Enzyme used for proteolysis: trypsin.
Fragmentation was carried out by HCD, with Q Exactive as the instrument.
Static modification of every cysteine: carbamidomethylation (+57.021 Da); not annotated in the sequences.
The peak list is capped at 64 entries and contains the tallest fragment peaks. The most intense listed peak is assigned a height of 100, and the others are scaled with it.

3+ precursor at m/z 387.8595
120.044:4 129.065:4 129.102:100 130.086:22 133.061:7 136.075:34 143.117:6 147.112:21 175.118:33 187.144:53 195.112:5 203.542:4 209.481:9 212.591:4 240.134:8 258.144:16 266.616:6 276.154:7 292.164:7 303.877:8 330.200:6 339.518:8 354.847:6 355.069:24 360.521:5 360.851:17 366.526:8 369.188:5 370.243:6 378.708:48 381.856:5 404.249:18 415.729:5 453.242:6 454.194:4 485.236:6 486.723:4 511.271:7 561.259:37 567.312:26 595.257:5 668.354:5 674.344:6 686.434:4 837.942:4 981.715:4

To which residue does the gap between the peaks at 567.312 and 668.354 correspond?
Gap: 101.042 | Match: threonine (T) | Residue mass: 101.048

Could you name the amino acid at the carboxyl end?
The residue is lysine (K).

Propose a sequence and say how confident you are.
KM(ox)M(ox)ATYKEK - almost certain, 99%

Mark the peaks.
y1-H2O at 129.102; y1-NH3 at 130.086; imm. Y at 136.075; y1 at 147.112; y2-H2O at 258.144; y2 at 276.154; precursor-CH4SO+++ at 366.526; precursor-H2O+++ at 381.856; y3 at 404.249; y4 at 567.312; b5 at 595.257; y5 at 668.354

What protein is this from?
Succinate dehydrogenase [ubiquinone] iron-sulfur subunit, mitochondrial (SDHB, P21912), residues 268 to 276.